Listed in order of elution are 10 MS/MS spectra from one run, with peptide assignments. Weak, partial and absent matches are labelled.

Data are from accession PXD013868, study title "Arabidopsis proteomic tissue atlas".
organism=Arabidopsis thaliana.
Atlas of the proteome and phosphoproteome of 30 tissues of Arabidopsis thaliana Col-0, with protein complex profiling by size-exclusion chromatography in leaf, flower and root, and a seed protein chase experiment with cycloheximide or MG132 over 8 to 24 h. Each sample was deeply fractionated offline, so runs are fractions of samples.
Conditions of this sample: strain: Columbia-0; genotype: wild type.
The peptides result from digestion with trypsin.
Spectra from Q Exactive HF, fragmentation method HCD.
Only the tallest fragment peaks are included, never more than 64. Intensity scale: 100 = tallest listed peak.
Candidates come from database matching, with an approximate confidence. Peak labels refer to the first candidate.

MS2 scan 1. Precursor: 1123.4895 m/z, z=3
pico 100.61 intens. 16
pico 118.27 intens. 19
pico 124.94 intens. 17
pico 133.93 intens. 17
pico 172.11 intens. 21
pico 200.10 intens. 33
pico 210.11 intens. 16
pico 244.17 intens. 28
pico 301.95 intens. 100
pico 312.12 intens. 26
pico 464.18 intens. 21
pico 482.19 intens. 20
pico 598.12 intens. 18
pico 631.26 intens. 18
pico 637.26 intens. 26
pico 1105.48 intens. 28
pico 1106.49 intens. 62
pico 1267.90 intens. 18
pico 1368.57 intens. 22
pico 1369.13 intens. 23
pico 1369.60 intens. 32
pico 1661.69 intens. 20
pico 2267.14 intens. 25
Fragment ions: 172.11 [a2], 200.10 [b2], 312.12 [b3-NH3], 631.26 [b6], 637.26 [y5], 1368.57 [y25++]
Leading candidate: QAESTNPSDETDSLDDPSPSKVNVTDNC(+57.02)ESK at M+2 (0.60); alternatively anything else (0.40)

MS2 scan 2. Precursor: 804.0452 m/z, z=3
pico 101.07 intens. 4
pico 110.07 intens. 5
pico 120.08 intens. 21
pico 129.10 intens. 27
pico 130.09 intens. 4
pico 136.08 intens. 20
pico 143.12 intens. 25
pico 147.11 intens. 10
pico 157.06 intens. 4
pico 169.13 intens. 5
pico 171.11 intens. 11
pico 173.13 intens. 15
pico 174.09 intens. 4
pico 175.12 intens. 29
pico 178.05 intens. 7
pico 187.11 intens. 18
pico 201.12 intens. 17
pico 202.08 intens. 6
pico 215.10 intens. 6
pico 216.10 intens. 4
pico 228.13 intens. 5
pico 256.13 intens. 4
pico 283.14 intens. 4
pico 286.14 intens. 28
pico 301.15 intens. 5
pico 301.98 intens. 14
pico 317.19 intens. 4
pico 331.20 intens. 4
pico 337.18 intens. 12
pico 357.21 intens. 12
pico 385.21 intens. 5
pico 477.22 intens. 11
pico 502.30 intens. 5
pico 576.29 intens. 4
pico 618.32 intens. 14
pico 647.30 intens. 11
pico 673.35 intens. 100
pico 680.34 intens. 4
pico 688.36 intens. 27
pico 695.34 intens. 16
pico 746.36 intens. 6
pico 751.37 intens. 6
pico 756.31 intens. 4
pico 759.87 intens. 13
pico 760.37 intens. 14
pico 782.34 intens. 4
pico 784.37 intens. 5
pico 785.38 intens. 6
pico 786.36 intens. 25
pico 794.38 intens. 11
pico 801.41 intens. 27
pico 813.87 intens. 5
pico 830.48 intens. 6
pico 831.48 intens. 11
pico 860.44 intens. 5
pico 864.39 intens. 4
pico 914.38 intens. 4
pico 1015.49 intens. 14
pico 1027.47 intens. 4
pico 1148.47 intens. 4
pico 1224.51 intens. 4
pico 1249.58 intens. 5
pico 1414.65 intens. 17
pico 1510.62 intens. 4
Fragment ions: 101.07 [immonium Q], 120.08 [immonium F], 143.12 [a2], 171.11 [b2], 175.12 [y1], 187.11 [int DV-CO], 215.10 [int DV], 228.13 [int VQ], 286.14 [b3], 317.19 [y3], 337.18 [y6++], 357.21 [a4], 385.21 [b4], 477.22 [y4], 576.29 [y5], 673.35 [y6], 784.37 [y7-NH3], 785.38 [y7-NH3 13C], 801.41 [y7], 1015.49 [y9], 1148.47 [b10]
Leading candidate: GIDVDEM(+15.99)EKDFVDVQPVC(+57.02)AAR at M+1 (0.99)
Order not shown by the fragments: G1-I2, D5-D10, F11-V12, D13-V14

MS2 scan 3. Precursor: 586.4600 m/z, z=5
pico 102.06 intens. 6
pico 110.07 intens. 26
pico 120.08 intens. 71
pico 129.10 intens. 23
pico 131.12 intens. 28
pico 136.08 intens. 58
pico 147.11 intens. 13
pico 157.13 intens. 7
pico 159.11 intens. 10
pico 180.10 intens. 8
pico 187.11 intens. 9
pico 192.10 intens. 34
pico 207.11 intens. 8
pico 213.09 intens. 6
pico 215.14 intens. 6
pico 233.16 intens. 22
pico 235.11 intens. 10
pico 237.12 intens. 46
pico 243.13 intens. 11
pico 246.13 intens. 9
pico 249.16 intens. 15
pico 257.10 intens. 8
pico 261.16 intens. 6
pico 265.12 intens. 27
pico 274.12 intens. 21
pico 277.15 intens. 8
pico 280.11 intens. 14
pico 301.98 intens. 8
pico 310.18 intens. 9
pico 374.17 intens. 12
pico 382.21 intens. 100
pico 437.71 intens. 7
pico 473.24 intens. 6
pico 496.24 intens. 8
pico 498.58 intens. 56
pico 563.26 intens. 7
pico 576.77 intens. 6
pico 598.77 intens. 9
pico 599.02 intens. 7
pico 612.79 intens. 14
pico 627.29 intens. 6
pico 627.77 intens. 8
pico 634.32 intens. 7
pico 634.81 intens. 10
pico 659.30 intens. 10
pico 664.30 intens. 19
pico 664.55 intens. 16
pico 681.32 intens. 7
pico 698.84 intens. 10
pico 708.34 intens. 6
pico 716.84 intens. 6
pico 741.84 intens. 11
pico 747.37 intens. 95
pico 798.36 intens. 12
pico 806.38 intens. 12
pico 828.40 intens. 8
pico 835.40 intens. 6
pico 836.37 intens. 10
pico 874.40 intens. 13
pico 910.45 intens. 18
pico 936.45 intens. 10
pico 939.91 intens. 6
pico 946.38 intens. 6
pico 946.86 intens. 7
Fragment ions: 102.06 [immonium E], 110.07 [immonium H], 120.08 [immonium F], 136.08 [immonium Y], 246.13 [a2], 274.12 [b2], 382.21 [y6++], 563.26 [y9++], 612.79 [y10++], 681.32 [y11++], 708.34 [y12-NH3++], 716.84 [y12++], 836.37 [y22+++], 874.40 [y15++], 939.91 [y16++]
Leading candidate: LC(+57.02)FDGGYHVMDEAAHVC(+57.02)SDYRPTAR at M+1 (0.90)
Order not shown by the fragments: L1-C2, D4-V9, D11-A13, C17-D19, Y20-R25

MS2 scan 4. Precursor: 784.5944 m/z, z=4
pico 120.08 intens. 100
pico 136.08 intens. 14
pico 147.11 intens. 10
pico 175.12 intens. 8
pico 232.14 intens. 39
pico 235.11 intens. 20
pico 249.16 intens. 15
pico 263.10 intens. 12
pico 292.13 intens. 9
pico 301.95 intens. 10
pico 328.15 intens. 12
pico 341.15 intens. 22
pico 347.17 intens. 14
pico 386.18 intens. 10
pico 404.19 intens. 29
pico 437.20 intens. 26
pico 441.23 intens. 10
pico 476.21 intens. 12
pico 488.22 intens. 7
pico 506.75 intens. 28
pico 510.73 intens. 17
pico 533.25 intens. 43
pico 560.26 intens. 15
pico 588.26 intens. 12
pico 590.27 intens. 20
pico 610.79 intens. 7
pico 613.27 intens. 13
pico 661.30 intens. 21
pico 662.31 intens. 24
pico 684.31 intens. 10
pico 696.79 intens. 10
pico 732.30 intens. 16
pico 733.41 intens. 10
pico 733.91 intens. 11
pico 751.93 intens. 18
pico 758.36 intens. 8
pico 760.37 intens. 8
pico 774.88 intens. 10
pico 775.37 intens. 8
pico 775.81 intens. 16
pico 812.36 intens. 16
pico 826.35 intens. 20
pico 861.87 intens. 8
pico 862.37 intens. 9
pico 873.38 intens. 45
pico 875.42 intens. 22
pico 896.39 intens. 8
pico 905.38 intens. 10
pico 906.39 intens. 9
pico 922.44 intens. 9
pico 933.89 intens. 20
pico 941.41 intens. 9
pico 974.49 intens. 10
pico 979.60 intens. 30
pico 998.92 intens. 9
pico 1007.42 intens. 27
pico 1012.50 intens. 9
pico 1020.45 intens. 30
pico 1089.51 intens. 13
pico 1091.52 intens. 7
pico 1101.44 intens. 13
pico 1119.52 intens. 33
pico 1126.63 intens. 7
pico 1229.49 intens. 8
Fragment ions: 120.08 [immonium F], 136.08 [immonium Y], 175.12 [y1], 232.14 [y2], 235.11 [int AY], 263.10 [int DF], 292.13 [int YQ], 341.15 [int PQD], 347.17 [y3], 386.18 [b3], 437.20 [b7++], 476.21 [y4], 488.22 [int DFPQ], 510.73 [b8++], 533.25 [b4], 560.26 [b9++], 613.27 [y5], 662.31 [b11++], 684.31 [y6], 696.79 [y12++], 732.30 [y13++], 758.36 [b6], 775.81 [y14++], 812.36 [y8], 826.35 [y15++], 861.87 [y16++], 862.37 [y16++ 13C], 873.38 [b7], 905.38 [y17++], 933.89 [y18++], 941.41 [y9], 998.92 [y19-NH3++], 1007.42 [y19++], 1020.45 [b8], 1091.52 [a9], 1101.44 [y10], 1119.52 [b9], 1229.49 [y11]
Leading candidate: RNDFPQDFVFGSATSAYQC(+57.02)EGAAHEDGR at M+3 (0.99)
Order not shown by the fragments: R1-D3, P5-Q6, G21-A22

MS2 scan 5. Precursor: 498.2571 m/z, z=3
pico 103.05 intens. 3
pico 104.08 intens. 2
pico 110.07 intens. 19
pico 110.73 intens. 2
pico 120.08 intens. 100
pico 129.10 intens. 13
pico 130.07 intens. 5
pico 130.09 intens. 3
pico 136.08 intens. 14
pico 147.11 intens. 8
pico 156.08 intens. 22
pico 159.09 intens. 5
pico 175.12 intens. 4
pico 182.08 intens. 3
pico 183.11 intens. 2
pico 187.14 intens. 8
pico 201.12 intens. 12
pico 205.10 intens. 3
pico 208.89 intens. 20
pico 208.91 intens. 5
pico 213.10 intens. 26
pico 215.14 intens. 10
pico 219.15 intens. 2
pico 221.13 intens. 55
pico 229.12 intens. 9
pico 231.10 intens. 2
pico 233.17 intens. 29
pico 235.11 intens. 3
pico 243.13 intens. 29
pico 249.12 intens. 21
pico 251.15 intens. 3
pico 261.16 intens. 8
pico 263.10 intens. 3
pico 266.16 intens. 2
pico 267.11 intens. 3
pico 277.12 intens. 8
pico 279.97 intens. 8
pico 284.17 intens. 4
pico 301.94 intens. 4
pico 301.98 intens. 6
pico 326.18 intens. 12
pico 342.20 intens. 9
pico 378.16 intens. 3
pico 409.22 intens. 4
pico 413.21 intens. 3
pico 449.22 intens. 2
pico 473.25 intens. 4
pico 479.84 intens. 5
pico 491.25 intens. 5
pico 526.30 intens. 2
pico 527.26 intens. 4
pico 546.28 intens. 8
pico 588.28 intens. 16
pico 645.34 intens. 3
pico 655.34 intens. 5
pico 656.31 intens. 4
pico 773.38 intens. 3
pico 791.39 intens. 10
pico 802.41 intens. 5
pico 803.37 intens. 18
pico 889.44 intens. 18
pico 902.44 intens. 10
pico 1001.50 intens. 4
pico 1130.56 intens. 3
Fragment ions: 110.07 [immonium H], 120.08 [immonium F], 129.10 [y1-H2O], 130.07 [y2-NH3++], 130.09 [y1-NH3], 147.11 [y1], 201.12 [int EV-CO], 215.14 [int IE-CO], 221.13 [a2], 229.12 [int EV], 243.13 [int IE], 249.12 [b2], 267.11 [int HE], 277.12 [int FE], 342.20 [int IEV], 413.21 [y3], 491.25 [b4], 527.26 [y4], 803.37 [y6], 902.44 [y7], 1001.50 [y8], 1130.56 [y9]
Leading candidate: TFIEVVFENHEK at M+1 (0.95)
Species: Arabidopsis thaliana | Order not shown by the fragments: T1-F2, F7-E8, H10-E11
Looks chimeric with: LFETISFEELHK (3+), giving 261.16 [b2], 284.17 [y2], 526.30 [y4], 655.34 [y5], 802.41 [y6], 889.44 [y7]

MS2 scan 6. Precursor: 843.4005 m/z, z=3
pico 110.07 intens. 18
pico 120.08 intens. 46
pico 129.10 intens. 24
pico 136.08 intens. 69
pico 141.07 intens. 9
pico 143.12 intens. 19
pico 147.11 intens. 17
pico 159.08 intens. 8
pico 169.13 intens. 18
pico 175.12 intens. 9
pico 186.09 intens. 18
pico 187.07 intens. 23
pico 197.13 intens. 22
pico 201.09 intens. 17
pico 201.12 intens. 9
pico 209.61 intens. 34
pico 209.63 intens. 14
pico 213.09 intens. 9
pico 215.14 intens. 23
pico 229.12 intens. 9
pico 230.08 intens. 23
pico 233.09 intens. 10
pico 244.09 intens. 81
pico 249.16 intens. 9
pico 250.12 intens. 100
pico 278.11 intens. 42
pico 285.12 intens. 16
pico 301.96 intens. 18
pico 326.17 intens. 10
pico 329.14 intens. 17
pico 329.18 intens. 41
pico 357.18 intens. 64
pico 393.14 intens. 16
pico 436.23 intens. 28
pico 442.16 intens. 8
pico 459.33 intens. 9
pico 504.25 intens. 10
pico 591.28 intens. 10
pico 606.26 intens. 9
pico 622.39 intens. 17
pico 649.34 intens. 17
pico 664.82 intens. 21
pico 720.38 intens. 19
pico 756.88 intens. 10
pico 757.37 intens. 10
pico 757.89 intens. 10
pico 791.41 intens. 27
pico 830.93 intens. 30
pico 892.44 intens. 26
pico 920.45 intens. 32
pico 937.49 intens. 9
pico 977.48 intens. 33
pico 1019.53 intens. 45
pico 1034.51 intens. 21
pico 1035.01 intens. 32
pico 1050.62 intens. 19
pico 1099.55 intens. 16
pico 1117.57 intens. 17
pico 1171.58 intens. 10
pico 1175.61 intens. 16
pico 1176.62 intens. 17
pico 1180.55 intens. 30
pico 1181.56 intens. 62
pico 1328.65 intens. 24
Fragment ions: 110.07 [immonium H], 120.08 [immonium F], 159.08 [a2], 175.12 [y1], 187.07 [b2], 244.09 [b3], 436.23 [y4], 442.16 [b5-H2O], 649.34 [y6], 720.38 [y7], 791.41 [y8], 892.44 [y17++], 920.45 [y9], 977.48 [y19++], 1019.53 [y10], 1034.51 [y20++], 1035.01 [y20++ 13C], 1175.61 [y12], 1176.62 [y12 13C]
Leading candidate: AN(+0.98)GSENGLNDLEHGVVEAANVGFGR at M+1 (0.90)
Order not shown by the fragments: A1-N2, S4-E5, G7-L8, N9-H13, G14-V15, N20-V21, G22-G24

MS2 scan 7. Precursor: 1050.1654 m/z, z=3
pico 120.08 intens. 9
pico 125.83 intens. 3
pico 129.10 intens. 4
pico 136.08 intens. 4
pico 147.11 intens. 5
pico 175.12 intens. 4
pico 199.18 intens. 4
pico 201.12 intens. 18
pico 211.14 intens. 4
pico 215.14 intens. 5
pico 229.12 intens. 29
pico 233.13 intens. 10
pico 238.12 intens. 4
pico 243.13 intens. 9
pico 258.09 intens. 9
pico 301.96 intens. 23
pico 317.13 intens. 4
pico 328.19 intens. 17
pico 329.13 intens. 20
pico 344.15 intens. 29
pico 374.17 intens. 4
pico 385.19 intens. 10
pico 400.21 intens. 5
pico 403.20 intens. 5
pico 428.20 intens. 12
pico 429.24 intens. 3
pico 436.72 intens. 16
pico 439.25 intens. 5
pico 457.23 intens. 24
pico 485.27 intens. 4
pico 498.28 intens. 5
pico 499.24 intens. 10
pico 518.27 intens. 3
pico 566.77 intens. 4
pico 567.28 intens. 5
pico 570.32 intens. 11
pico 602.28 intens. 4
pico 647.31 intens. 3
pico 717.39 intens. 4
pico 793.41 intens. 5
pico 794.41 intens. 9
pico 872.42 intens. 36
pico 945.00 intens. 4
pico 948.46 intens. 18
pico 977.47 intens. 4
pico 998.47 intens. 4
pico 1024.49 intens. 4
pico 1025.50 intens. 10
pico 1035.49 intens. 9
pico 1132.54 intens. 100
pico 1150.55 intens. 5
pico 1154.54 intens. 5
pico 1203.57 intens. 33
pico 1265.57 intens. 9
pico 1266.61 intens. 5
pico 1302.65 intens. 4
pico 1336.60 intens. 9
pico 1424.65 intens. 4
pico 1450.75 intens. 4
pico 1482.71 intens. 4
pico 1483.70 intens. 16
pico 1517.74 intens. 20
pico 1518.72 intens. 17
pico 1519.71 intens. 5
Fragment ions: 120.08 [immonium F], 136.08 [immonium Y], 175.12 [y1], 201.12 [a2], 229.12 [b2], 258.09 [int PC(+57.02)], 329.13 [int PC(+57.02)A], 344.15 [b3], 428.20 [y10-NH3++], 436.72 [y10++], 457.23 [b4], 499.24 [int PC(+57.02)AVA], 518.27 [y6], 566.77 [y12++], 567.28 [y12++ 13C], 570.32 [b5], 602.28 [y13++], 647.31 [y7], 717.39 [b6], 872.42 [y10], 1035.49 [y11], 1132.54 [y12], 1203.57 [y13], 1302.65 [y14], 1517.74 [b13]
Leading candidate: DLDILFTAETHNFPC(+57.02)AVAPYPGAETGAGGR at M+1 (0.65); alternatively DLDILFTAETHN(+0.98)FPC(+57.02)AVAPYPGAETGAGGR (0.20)
The extra dalton could be deamidation or an isotope peak.

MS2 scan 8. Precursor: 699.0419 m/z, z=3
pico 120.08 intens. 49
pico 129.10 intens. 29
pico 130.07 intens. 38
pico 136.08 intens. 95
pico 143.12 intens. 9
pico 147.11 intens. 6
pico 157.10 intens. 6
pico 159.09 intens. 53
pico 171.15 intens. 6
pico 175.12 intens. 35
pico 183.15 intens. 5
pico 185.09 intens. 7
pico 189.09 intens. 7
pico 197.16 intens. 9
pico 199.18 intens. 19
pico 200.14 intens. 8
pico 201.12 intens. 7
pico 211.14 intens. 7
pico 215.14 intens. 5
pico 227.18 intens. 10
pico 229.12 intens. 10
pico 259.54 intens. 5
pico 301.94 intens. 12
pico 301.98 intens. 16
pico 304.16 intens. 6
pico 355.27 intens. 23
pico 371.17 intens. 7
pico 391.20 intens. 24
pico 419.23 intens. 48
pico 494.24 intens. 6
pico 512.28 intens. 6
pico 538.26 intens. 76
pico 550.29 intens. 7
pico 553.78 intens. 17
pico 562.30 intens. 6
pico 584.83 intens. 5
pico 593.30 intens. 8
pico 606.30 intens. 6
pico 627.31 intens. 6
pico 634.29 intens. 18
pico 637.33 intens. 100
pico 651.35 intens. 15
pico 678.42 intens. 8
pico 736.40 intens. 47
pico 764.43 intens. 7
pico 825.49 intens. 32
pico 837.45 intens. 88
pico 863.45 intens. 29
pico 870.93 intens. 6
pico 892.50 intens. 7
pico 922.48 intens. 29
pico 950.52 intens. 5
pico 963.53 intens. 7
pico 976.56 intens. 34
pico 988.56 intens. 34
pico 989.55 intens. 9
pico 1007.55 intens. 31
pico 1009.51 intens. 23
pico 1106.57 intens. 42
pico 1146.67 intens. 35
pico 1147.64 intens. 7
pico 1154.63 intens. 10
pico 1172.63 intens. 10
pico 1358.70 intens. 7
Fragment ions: 120.08 [immonium F], 136.08 [immonium Y], 157.10 [int PS-CO], 159.09 [immonium W], 175.12 [y1], 183.15 [int LP-CO], 185.09 [int PS], 199.18 [int LL-CO], 211.14 [int LP], 227.18 [int LL], 304.16 [y2], 355.27 [b3], 371.17 [int PSW], 391.20 [y3], 538.26 [y4], 553.78 [y9++], 634.29 [int PPEFY], 637.33 [y5], 678.42 [b6], 736.40 [y6], 825.49 [b7], 922.48 [y7], 988.56 [b8], 1009.51 [y8], 1106.57 [y9], 1154.63 [b10-H2O], 1172.63 [b10], 1358.70 [b11]
Leading candidate: KLLPPEFYPSWVVFSER at M+1 (0.99)
Order not shown by the fragments: K1-L3, P4-E6

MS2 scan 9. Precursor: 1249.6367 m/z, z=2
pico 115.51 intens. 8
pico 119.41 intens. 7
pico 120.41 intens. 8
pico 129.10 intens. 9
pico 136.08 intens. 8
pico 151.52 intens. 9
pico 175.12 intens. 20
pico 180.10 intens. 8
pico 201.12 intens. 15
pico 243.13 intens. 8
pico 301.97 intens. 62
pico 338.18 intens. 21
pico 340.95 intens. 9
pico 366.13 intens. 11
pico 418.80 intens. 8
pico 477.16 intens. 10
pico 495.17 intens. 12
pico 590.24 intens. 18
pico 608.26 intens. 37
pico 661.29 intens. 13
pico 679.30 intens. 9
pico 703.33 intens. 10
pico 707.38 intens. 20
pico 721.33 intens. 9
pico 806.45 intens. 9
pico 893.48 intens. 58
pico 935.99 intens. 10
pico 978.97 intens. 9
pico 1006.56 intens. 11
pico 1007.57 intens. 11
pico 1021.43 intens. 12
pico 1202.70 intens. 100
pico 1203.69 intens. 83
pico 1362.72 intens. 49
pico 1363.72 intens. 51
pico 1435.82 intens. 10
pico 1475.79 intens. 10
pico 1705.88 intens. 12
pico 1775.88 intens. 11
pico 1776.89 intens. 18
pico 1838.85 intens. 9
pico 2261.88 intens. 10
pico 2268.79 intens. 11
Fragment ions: 136.08 [immonium Y], 175.12 [y1], 201.12 [b2], 243.13 [int EI], 338.18 [y2], 366.13 [int SYD], 495.17 [int SYDE], 590.24 [b5-H2O], 608.26 [b5], 703.33 [b6-H2O], 707.38 [y5], 721.33 [b6], 806.45 [y6], 893.48 [y7], 935.99 [y16-H2O++], 1006.56 [y8], 1007.57 [y8 13C], 1021.43 [b9], 1202.70 [y10], 1362.72 [y11], 1363.72 [y11 13C], 1475.79 [y12], 1775.88 [y15], 1776.89 [y15 13C]
Leading candidate: ISYDEIANDLC(+57.02)PVLSVQQLYR at M+2 (0.95); alternatively ISYDEIAN(+0.98)DLC(+57.02)PVLSVQQLYR at M+1 (0.05)
The extra dalton could be deamidation or an isotope peak.
Order not shown by the fragments: I1-S2, Y3-E5, A7-D9, P12-V13, Q17-L19

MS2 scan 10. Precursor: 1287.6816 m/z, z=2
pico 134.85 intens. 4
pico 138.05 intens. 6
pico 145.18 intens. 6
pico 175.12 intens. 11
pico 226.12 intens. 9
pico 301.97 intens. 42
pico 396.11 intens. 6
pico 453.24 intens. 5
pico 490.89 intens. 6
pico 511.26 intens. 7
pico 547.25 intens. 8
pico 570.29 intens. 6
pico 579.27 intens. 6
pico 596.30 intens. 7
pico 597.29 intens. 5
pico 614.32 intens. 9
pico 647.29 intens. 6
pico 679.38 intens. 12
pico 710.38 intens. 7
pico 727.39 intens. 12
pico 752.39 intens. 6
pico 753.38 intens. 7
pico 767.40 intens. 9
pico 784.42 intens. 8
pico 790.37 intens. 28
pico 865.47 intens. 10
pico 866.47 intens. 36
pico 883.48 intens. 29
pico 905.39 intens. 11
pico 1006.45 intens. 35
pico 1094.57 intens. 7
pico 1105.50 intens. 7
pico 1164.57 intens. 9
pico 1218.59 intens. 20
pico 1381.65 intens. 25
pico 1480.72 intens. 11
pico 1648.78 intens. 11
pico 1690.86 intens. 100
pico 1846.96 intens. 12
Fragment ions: 175.12 [y1], 547.25 [y4], 596.30 [b6-H2O], 597.29 [b6-NH3], 614.32 [b6], 710.38 [b7-NH3], 727.39 [b7], 767.40 [b8-NH3], 784.42 [b8], 790.37 [y7], 865.47 [b9-H2O], 866.47 [b9-NH3], 883.48 [b9], 905.39 [y8], 1006.45 [y9], 1105.50 [y10], 1218.59 [y11], 1381.65 [y12], 1480.72 [y13], 1690.86 [y15], 1846.96 [y17]
Leading candidate: LLEGSNIGVPLVYLVTDGSVENER at M+1 (0.99)
Order not shown by the fragments: L1-N6, P10-L11, G18-V20, E21-E23